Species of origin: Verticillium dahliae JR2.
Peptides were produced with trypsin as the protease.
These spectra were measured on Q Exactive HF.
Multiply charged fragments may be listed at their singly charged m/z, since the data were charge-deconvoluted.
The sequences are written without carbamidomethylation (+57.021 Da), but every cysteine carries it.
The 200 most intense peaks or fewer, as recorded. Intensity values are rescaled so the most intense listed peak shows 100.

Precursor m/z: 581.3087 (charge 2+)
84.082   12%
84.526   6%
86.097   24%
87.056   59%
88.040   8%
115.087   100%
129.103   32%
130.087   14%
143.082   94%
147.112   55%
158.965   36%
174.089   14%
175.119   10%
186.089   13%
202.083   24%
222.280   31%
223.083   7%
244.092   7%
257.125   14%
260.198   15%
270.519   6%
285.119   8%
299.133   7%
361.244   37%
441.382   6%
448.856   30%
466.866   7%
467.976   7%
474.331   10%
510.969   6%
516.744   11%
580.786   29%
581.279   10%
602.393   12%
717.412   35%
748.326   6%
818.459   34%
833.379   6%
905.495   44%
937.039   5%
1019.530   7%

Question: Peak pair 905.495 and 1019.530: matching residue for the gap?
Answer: The spacing comes out at 114.035. That corresponds to asparagine (N), residue mass 114.043.

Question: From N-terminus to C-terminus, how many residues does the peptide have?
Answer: It has 11 residues.

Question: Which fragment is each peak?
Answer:
147.11	y1+
260.20	y2+
361.24	y3+
474.33	y4+
602.39	y5+
717.41	y6+
818.46	y7+
905.50	y8+
1019.53	y9+
143.08	b2+
257.13	b3+
129.10	y1-H2O+
130.09	y1-NH3+
115.09	a2+
174.09	internal-NS-CO
186.09	internal-AN
202.08	internal-NS
244.09	internal-DQ
84.08	imm. K-NH3
86.10	imm. L/I
87.06	imm. N
88.04	imm. D

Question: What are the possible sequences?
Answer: AANSTDQLTLK (high)

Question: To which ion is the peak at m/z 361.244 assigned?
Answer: The m/z 361.244 peak is y3+, meaning the last 3 residues (TLK), charge 1+.

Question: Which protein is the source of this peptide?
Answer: DNA sliding clamp PCNA (VDGE_04316, A0A444S3J5), residues 702 to 712; it is shared, with other genes numbering 1.

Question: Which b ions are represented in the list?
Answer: b2 and b3.